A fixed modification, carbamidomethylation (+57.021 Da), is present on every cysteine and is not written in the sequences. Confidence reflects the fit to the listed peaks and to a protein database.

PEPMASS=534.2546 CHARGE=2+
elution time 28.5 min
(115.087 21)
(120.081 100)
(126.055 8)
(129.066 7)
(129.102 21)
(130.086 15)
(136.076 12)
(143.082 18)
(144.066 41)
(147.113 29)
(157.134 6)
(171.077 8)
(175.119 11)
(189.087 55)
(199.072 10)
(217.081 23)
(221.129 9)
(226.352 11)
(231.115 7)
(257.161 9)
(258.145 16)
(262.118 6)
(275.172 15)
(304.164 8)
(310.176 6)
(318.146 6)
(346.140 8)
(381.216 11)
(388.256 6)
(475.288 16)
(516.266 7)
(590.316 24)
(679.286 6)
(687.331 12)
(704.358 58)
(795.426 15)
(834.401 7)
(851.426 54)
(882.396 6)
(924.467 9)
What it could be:
#1 DTFNDSLQK, 0.99
Chemical formula: C45H70N12O18; Error: +1.4 ppm; Bonds covered: 7 of 8; Neutral mass: 1066.495 Da; Order not fixed by the main ion series: D1-T2
Assigned peaks:
120.081 imm F
129.102 y1-H2O+
130.086 y1-NH3+
147.113 y1+
189.087 a2+
199.072 b2-H2O+
217.081 b2+
257.161 y2-H2O+
258.145 y2-NH3+
262.118 internal FN
275.172 y2+
346.140 b3-H2O+
388.256 y3+
475.288 y4+
590.316 y5+
687.331 y6-NH3+
704.358 y6+
834.401 y7-NH3+
851.426 y7+

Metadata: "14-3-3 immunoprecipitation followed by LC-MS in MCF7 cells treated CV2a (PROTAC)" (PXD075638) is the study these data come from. The biological source of the sample is Homo sapiens. Conditions of this sample: strain: MCF7; material: cells; extract: pan-14-3-3 immunoprecipitation. Proteolysis was carried out with trypsin. The spectra come from Orbitrap Exploris 480, and fragmentation was by HCD.